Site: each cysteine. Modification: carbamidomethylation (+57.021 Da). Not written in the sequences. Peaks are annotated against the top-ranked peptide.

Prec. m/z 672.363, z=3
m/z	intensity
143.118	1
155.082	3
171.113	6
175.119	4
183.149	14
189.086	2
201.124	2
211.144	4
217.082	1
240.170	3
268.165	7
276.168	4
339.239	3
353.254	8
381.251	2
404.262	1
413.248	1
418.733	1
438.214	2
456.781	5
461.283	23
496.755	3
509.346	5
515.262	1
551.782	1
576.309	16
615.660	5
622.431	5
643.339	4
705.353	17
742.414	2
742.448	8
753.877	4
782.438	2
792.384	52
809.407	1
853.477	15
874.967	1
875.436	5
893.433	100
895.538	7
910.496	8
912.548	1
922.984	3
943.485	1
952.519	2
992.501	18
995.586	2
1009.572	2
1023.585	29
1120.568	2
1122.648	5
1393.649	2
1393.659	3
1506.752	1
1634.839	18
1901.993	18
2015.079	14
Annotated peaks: 893.433 [y8], 792.384 [y7], 1023.585 [b10], 461.283 [y4], 1634.839 [y15], 992.501 [y9], 1901.993 [y18], 705.353 [y6], 576.309 [y5], 2015.079 [p], 183.149 [int(PI-CO)], 353.254 [a4], 268.165 [b3], 171.113 [b2], 615.660 [y17^3], 509.346 [b5], 1122.648 [b11], 622.431 [b6], 753.877 [y14^2], 175.119 [y1], 211.144 [int(PI)], 276.168 [y2], 155.082 [int(GP)], 1393.659 [y13], 496.755 [y9^2], 240.170 [a3], 339.239 [int(PIK)], 922.984 [y17^2], 381.251 [b4], 1120.568 [y10], 189.086 [int(TS)], 995.586 [a10], 438.214 [y8-H2O^2], 201.124 [int(VT)], 809.407 [y15-NH3^2], 143.118 [a2], 1506.752 [y14], 551.782 [y10-H2O^2], 404.262 [y3], 217.082 [int(SE)]
Likeliest peptide: IGPIKLGSEQVTSEDGKTR (confidence 99%)
Modified residues: none
Formula: C85H147N25O31
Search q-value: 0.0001

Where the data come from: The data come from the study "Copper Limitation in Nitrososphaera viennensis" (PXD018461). Biological source: Nitrososphaera viennensis EN76. Protease: trypsin. Instrument of acquisition: Q Exactive Plus. Fragments with a clear isotope pattern were recalculated as singly charged ions.